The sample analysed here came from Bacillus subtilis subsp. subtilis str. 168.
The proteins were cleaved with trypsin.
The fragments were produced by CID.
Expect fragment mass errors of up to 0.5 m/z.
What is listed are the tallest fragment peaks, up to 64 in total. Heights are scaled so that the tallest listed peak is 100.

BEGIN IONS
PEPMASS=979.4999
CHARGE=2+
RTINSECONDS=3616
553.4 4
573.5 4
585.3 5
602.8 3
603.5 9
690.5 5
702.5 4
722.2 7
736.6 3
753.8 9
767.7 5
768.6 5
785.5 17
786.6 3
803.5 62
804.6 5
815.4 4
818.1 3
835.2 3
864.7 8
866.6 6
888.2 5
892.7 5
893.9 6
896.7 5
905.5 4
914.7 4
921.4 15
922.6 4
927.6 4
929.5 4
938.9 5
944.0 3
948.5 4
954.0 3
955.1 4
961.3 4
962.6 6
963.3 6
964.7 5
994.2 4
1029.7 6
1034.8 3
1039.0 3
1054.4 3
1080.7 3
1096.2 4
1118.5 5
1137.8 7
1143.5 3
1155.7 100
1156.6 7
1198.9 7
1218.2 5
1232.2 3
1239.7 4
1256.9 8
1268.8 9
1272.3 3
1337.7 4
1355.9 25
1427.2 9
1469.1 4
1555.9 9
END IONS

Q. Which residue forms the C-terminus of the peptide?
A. Valine, V.

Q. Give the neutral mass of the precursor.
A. 1956.985 Da, from (m/z − 1.00728) × 2.

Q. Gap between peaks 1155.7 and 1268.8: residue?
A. Taking the difference yields 113.1, in agreement with leucine or isoleucine (L/I), residue mass 113.1.

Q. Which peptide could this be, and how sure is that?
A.
#1 TEMKISLPENLVAELDGV (0.99)

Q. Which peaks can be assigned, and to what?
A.
b5 or y6 603.5
b6 690.5
y7 702.5
b7-H2O 785.5
b7 803.5
b7 13C 804.6
y16^2+ 864.7
b17^2+ 921.4
b9 1029.7
y11 1155.7
y11 13C 1156.6
b11-NH3 1239.7
b11 1256.9
y12 1268.8
y13 or b12 1355.9
b14 1555.9

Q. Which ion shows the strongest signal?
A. m/z 1155.7 corresponds to y11, i.e. the last 11 residues (PENLVAELDGV), charge 1+.

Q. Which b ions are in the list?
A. b6, b7, b9, b11, b14 and b17.